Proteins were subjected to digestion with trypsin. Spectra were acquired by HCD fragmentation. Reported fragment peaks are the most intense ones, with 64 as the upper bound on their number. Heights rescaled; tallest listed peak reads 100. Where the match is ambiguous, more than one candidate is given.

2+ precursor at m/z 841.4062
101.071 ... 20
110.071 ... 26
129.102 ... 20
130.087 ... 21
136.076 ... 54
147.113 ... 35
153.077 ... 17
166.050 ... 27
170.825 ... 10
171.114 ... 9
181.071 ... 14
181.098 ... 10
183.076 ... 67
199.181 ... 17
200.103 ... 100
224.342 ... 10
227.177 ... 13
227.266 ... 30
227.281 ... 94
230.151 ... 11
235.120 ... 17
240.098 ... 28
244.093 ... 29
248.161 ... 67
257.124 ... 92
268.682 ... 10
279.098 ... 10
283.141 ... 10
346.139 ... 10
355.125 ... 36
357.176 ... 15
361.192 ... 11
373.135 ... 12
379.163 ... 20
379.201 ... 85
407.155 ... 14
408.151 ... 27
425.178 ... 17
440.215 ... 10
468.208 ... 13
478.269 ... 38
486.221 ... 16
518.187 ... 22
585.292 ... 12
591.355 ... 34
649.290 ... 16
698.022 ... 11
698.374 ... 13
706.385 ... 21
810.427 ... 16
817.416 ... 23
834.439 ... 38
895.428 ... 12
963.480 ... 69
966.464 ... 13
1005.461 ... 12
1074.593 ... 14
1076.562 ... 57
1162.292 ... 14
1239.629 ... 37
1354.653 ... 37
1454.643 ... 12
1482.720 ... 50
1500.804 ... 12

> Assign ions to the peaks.
y1+ +K (147.113) | y2+ +T (248.161) | y3+ +M (379.201) | y4+ +V (478.269) | y5+ +L (591.355) | y6+ +D (706.385) | y7+ +Q (834.439) | y8+ +E (963.480) | y9+ +L (1076.562) | y10+ +Y (1239.629) | y11+ +D (1354.653) | y13+ +GA (1482.720) | b2+ +AQ (200.103) | b3+ +G (257.124) | y1-H2O+ (129.102) | y1-NH3+ (130.087) | y2-H2O+ (230.151) | y3-H2O+ (361.192) | y7-NH3+ (817.416) | b2-NH3+ (183.076) | b3-NH3+ (240.098) | b5-H2O+ (425.178) | int. QD (244.093) | int. DY (279.098) | int. EQD-H2O (355.125) | int. QDL (357.176) | int. EQD (373.135) | int. GADY (407.155) | int. LEQD (486.221) | imm. Q (101.071) | imm. Y (136.076)

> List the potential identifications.
- AQGADYLEQDLVMTK, probable, 90%

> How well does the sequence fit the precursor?
Referenced to the computed m/z of 841.4087, the error is -3.0 ppm.